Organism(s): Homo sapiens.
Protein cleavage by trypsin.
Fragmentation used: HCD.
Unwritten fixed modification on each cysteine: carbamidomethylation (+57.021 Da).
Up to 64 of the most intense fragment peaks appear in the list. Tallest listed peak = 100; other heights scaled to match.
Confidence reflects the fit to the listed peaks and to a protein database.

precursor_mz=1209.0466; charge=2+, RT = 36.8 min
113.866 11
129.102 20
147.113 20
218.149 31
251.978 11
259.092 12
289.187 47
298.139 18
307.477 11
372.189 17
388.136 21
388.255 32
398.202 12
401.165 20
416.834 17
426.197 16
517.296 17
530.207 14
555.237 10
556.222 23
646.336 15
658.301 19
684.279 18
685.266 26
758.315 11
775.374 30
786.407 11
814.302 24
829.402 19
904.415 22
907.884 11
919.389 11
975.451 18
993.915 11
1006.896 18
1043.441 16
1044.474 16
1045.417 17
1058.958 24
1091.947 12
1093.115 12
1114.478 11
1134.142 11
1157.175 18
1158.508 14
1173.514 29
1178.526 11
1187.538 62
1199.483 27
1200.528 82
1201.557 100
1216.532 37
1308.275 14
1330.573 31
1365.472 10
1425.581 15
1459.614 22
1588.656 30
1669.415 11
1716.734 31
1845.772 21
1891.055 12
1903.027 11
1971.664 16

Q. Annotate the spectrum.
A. {"1201.557": "y(11)", "1200.528": "prec-NH3^2", "289.187": "y(3)", "1216.532": "b(10)", "388.255": "y(4)", "218.149": "y(2)", "775.374": "y(7)", "1588.656": "y(14)", "1199.483": "b(10)-NH3", "685.266": "int(PEAEEE)", "1058.958": "y(19)^2", "556.222": "int(PEAEE)", "1459.614": "y(13)", "904.415": "y(8)", "388.136": "int(EEE)", "129.102": "y(1)-H2O", "401.165": "int(EAAE)", "147.113": "y(1)", "829.402": "b(7)", "684.279": "b(6)-NH3", "1006.896": "b(17)-NH3^2", "975.451": "y(9)", "298.139": "int(PEA)", "372.189": "b(3)", "517.296": "y(5)", "426.197": "b(4)-NH3", "1425.581": "b(12)-NH3", "646.336": "y(6)", "1091.947": "b(19)-NH3^2", "259.092": "int(EE)", "1114.478": "y(20)-H2O^2", "555.237": "b(5)-NH3"}

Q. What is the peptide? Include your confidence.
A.
  [Carbamyl]-KEAAEEKEEEPEAEEEEVAAK (firm)

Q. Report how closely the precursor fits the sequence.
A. Computed m/z 1209.0455, giving +0.9 ppm error.

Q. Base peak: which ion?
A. The ion y(11) gives the peak at m/z 1201.557; it corresponds to the last 11 residues (PEAEEEEVAAK), charge 1+.

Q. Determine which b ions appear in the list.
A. b3, b7 and b10.

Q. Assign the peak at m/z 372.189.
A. For m/z 372.189, the assignment is b(3): the first 3 residues (KEA), charge 1+.